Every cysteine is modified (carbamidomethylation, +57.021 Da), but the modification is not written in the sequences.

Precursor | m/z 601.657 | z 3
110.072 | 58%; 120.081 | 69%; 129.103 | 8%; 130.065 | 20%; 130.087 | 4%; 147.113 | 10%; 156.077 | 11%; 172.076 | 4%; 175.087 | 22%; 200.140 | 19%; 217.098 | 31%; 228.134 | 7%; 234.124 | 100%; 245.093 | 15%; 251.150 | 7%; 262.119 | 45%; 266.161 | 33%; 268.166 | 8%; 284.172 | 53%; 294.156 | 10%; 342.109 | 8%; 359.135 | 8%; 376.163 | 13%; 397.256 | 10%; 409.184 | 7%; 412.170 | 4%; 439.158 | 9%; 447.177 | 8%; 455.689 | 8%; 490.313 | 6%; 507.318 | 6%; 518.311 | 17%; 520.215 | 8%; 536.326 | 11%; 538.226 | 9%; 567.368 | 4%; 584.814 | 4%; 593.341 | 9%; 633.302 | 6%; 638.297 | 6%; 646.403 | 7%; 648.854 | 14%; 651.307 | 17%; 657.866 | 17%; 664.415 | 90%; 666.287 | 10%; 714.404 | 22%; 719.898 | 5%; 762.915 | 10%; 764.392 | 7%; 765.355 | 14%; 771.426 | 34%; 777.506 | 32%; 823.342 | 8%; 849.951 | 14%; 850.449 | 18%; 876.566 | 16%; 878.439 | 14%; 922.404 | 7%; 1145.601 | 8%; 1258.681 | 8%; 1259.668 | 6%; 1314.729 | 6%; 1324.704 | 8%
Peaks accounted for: 147.113 -> y1 | 284.172 -> y2 | 397.256 -> y3 | 567.368 -> y5 | 664.415 -> y6 | 777.506 -> y7 | 876.566 -> y8 | 507.318 -> y9^2 | 593.341 -> y11^2 | 1314.729 -> y12 | 657.866 -> y12^2 | 714.404 -> y13^2 | 771.426 -> y14^2 | 262.119 -> b2 | 376.163 -> b3 | 129.103 -> y1-H2O | 130.087 -> y1-NH3 | 266.161 -> y2-H2O | 648.854 -> y12-H2O^2 | 762.915 -> y14-NH3^2 | 245.093 -> b2-NH3 | 359.135 -> b3-NH3 | 455.689 -> b8-NH3^2 | 234.124 -> a2 | 200.140 -> int(NI-CO) | 228.134 -> int(NI) | 251.150 -> int(IH) | 268.166 -> int(LPG) | 294.156 -> int(GHV) | 409.184 -> int(DGHV) | 439.158 -> int(EDGH) | 518.311 -> int(PGLIH) | 110.072 -> imm. H | 120.081 -> imm. F
Match: NFNIEDGHVLPGLIHK, 0.99
Share of listed intensity explained: 71%
Bonds covered: 12 of 15
Species: Homo sapiens
Observed mass: 1801.949 Da
Order taken from the database: N1-F2, D6-G7, G12-L13

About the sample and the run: The sample was obtained from Homo sapiens. Dissociation method: HCD.